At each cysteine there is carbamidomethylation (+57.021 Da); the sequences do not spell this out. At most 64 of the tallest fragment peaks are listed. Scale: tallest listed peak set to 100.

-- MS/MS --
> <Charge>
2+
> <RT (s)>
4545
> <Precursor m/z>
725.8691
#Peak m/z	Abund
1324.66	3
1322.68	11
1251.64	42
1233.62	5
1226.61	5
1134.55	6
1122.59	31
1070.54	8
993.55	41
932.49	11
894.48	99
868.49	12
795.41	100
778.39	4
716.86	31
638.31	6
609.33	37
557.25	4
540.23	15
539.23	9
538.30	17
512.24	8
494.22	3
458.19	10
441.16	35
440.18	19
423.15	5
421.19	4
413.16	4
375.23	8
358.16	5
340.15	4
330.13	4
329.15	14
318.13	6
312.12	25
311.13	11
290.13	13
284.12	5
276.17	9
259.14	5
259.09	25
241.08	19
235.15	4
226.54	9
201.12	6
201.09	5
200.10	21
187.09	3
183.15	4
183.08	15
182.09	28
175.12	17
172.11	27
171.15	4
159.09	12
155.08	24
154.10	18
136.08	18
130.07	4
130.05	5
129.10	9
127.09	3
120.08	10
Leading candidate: QAEEVVWAYVTR
Reliability: 0.99
Chemical formula: C66H99N17O20
Monoisotopic mass: 1449.7252 Da
Error: -1.1 ppm
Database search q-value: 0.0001
From protein: Galactose-1-phosphate uridylyltransferase (Ferpe_0462, H9UAQ8)
Location: 123-134
Organism: Fervidobacterium pennivorans
Measured neutral mass: 1449.724 Da
Residues whose order the peaks leave open: none
Peak identities: y(1) = 175.12, y(2) = 276.17, y(3) = 375.23, y(4) = 538.30, y(5) = 609.33, y(6) = 795.41, y(7) = 894.48, y(8) = 993.55, y(9) = 1122.59, y(10) = 1251.64, y(11) = 1322.68, b(2) = 200.10, b(3) = 329.15, b(4) = 458.19, b(5) = 557.25, y(2)-17 = 259.14, y(6)-17 = 778.39, y(10)-18 = 1233.62, b(2)-18 = 182.09, b(2)-17 = 183.08, b(3)-18 = 311.13, b(3)-17 = 312.12, b(4)-18 = 440.18, b(4)-17 = 441.16, b(5)-17 = 540.23, b(6)-18 = 638.31, a(2) = 172.11, p-18^2+ = 716.86, int(AE) = 201.09, int(VT) = 201.12, int(EE-18) = 241.08, int(EE) = 259.09, int(EEV-18) = 340.15, int(EEV) = 358.16, int(WAY) = 421.19, Y immonium = 136.08, W immonium = 159.09

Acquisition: Sample source (organism): Fervidobacterium pennivorans DSM 9078. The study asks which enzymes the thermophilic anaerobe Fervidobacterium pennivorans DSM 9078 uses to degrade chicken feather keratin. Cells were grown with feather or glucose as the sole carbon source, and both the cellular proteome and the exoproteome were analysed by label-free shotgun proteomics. The sample: strain: DSM 9078; genome: CP003260. Cleavage enzyme: trypsin. Data were collected on Orbitrap Exploris 480.